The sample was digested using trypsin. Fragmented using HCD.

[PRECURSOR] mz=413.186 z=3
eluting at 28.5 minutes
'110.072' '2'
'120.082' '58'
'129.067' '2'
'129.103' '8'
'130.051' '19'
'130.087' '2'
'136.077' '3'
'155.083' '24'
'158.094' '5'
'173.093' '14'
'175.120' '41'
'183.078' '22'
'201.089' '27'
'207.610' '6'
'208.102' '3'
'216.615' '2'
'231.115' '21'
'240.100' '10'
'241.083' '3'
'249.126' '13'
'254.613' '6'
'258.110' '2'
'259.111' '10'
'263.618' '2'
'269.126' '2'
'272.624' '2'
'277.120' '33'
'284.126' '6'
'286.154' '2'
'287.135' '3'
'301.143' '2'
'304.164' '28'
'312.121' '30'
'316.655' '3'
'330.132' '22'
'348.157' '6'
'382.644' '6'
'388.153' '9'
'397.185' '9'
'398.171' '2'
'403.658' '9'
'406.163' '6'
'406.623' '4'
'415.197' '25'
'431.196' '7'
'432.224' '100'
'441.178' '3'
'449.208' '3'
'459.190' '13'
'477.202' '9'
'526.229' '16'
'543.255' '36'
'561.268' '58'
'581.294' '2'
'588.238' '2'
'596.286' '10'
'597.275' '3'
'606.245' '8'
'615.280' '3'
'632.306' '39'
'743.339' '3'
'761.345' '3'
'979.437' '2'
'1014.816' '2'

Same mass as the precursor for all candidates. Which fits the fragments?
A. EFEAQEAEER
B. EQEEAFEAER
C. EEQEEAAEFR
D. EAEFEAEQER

D - EAEFEAEQER. The b and y ions that match come to 6 for A, 3 for B, 2 for C and 12 for D.

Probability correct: 0.99
Ions assigned: 175.120 [y1] | 304.164 [y2] | 432.224 [y3] | 216.615 [y3++] | 561.268 [y4] | 632.306 [y5] | 316.655 [y5++] | 761.345 [y6] | 201.089 [b2] | 330.132 [b3] | 477.202 [b4] | 606.245 [b5] | 158.094 [y1-NH3] | 286.154 [y2-H2O] | 287.135 [y2-NH3] | 415.197 [y3-NH3] | 207.610 [y3-H2O++] | 208.102 [y3-NH3++] | 543.255 [y4-H2O] | 272.624 [y4-NH3++] | 615.280 [y5-NH3] | 743.339 [y6-H2O] | 183.078 [b2-H2O] | 312.121 [b3-H2O] | 459.190 [b4-H2O] | 588.238 [b5-H2O] | 173.093 [a2] | 449.208 [a4] | 240.100 [EQ-H2O internal] | 249.126 [EF-CO internal] | 258.110 [EQ internal] | 259.111 [EF-H2O internal] | 277.120 [EF internal] | 348.157 [AEF internal] | 388.153 [EFE-H2O internal] | 406.163 [EFE internal] | 120.082 [F immonium]